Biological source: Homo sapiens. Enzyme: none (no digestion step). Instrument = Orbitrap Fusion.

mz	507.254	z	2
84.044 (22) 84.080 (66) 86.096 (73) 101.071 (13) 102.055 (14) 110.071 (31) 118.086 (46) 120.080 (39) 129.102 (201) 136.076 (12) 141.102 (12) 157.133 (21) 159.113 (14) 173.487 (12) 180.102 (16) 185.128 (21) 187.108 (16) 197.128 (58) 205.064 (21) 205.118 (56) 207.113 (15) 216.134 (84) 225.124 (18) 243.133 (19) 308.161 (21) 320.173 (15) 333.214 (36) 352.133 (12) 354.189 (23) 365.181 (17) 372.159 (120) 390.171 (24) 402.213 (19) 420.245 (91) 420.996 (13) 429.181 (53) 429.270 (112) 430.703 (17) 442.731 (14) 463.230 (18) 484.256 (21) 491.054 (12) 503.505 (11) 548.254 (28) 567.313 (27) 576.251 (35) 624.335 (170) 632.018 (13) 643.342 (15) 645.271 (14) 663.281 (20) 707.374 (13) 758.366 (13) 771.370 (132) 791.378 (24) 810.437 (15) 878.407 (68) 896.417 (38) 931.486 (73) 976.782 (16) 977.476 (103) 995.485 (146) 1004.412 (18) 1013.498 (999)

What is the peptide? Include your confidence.
ELM(+15.99)GFSKSV
Certainty: confident, 99%

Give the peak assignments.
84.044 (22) [Imm-E-H2O] 84.080 (66) [Imm-K-NH3] 86.096 (73) [Imm-L/I] 101.071 (13) [none] 102.055 (14) [a1] 110.071 (31) [none] 118.086 (46) [y1] 120.080 (39) [Imm-F] 129.102 (201) [none] 136.076 (12) [none] 141.102 (12) [none] 157.133 (21) [none] 159.113 (14) [none] 173.487 (12) [none] 180.102 (16) [none] 185.128 (21) [none] 187.108 (16) [y2-H2O] 197.128 (58) [none] 205.064 (21) [none] 205.118 (56) [y2] 207.113 (15) [none] 216.134 (84) [none] 225.124 (18) [b2-H2O] 243.133 (19) [b2] 308.161 (21) [none] 320.173 (15) [none] 333.214 (36) [y3] 352.133 (12) [internal-M(+15.99)GF] 354.189 (23) [none] 365.181 (17) [none] 372.159 (120) [b3-H2O] 390.171 (24) [b3] 402.213 (19) [none] 420.245 (91) [y4] 420.996 (13) [none] 429.181 (53) [b4-H2O] 429.270 (112) [none] 430.703 (17) [none] 442.731 (14) [y8 2+] 463.230 (18) [none] 484.256 (21) [none] 491.054 (12) [none] 503.505 (11) [none] 548.254 (28) [none] 567.313 (27) [y5] 576.251 (35) [b5-H2O] 624.335 (170) [y6] 632.018 (13) [none] 643.342 (15) [none] 645.271 (14) [none] 663.281 (20) [b6-H2O] 707.374 (13) [y7-CH4SO] 758.366 (13) [none] 771.370 (132) [y7] 791.378 (24) [b7-H2O] 810.437 (15) [none] 878.407 (68) [b8-H2O] 896.417 (38) [b8] 931.486 (73) [none] 976.782 (16) [none] 977.476 (103) [none] 995.485 (146) [none] 1004.412 (18) [none] 1013.498 (999) [prec]

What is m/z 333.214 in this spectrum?
The m/z 333.214 peak is y3, meaning the last 3 residues (KSV), charge 1+.